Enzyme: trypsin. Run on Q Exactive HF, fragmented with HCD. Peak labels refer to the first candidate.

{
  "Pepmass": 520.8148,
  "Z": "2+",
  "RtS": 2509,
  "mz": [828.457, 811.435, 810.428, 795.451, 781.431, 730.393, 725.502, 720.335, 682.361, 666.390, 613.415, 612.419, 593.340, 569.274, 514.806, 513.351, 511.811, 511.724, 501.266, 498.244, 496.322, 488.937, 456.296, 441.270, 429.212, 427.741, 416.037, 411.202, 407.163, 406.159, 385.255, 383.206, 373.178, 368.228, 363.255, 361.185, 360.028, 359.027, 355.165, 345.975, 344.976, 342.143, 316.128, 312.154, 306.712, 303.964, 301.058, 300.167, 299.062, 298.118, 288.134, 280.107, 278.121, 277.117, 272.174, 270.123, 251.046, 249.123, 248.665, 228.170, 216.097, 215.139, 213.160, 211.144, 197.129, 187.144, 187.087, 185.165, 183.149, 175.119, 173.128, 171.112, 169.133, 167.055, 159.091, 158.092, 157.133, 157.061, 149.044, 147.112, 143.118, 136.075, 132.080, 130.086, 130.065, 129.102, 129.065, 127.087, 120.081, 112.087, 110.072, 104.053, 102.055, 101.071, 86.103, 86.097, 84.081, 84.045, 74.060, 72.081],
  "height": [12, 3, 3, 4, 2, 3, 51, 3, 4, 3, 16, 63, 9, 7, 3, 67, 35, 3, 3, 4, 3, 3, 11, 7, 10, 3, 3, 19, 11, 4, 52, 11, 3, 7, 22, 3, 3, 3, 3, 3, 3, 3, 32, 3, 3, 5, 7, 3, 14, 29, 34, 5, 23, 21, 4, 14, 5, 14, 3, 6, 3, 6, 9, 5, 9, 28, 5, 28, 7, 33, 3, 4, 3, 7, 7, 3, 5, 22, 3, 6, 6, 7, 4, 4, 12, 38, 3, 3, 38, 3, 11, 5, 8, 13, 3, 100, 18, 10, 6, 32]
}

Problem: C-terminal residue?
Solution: Arginine, symbol R.

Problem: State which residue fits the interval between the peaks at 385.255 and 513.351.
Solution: The match is lysine (K): gap 128.096, residue mass 128.095.

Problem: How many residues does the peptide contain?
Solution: Its length is 8 residues.

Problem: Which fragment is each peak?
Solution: 72.081 -> imm V, 84.045 -> imm E-H2O, 84.081 -> imm K-NH3, 86.097 -> imm L/I, 102.055 -> a1, 112.087 -> imm R-NH3, 158.092 -> y1-NH3, 159.091 -> imm W, 175.119 -> y1, 183.149 -> internal-PI-CO, 185.165 -> internal-LV-CO, 211.144 -> internal-PI, 213.160 -> internal-LV, 228.170 -> internal-VK, 248.665 -> y4-NH3²⁺, 288.134 -> a2, 298.118 -> b2-H2O, 306.712 -> y5²⁺, 316.128 -> b2, 363.255 -> y6²⁺, 368.228 -> y3-NH3, 385.255 -> y3, 411.202 -> b3-H2O, 429.212 -> b3, 456.296 -> y7²⁺, 496.322 -> y4-NH3, 511.811 -> precursor-H2O²⁺, 513.351 -> y4, 612.419 -> y5, 725.502 -> y6

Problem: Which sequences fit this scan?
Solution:
1. EWLVKPIR (0.99)

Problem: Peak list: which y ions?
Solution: y1, y3, y4, y5, y6 and y7.

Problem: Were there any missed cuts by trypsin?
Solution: None were missed.